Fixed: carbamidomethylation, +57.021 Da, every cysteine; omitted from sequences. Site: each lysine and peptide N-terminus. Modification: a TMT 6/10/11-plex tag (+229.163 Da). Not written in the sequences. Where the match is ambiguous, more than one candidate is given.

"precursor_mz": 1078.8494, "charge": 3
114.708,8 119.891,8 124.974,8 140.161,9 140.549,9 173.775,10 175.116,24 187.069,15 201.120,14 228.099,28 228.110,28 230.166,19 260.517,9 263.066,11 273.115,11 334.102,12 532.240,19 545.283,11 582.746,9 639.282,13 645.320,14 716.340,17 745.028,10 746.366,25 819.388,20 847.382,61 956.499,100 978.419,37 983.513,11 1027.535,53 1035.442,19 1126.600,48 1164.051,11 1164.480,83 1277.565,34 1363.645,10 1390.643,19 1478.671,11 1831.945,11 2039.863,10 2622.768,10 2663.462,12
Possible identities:
#1 EWNGMMGELLSGQADM(+15.99)IVAPLTINNER (very strong, 99%)
Modified residues: oxidation on M16; Formula: C135[13C]4H225N36[15N]O45S3; Theoretical neutral mass: 3233.5722 Da; Share of listed intensity explained: 74%; Bond coverage: 15 of 26; From protein: Glutamate receptor ionotropic, NMDA 1 (Grin1, P35438); Taxon: Mus musculus
Fragment annotation: 175.116 -> y(1), 532.240 -> y(4), 645.320 -> y(5), 746.366 -> y(6), 956.499 -> y(8), 1027.535 -> y(9), 1126.600 -> y(10), 545.283 -> b(2), 716.340 -> b(4), 847.382 -> b(5), 978.419 -> b(6), 1035.442 -> b(7), 1164.480 -> b(8), 1277.565 -> b(9), 1390.643 -> b(10), 819.388 -> a(5), 187.069 -> GE internal, 201.120 -> LS internal, 263.066 -> DM(+15.99) internal, 273.115 -> SGQ internal, 334.102 -> ADM(+15.99) internal, 230.166 -> intact tag

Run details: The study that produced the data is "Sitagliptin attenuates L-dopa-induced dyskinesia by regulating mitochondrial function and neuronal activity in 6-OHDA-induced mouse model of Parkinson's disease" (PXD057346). The material is from Mus musculus. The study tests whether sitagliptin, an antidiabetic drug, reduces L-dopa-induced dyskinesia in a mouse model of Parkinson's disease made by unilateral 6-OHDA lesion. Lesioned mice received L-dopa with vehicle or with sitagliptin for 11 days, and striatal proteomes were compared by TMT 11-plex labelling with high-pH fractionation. Conditions of this sample: run type: fraction series; material: striatum; mixed conditions: vehicle + L-dopa and sitagliptin + L-dopa; fraction: fraction 07. Protease: trypsin. The instrument in this experiment was Orbitrap Exploris 240; ions were fragmented by HCD.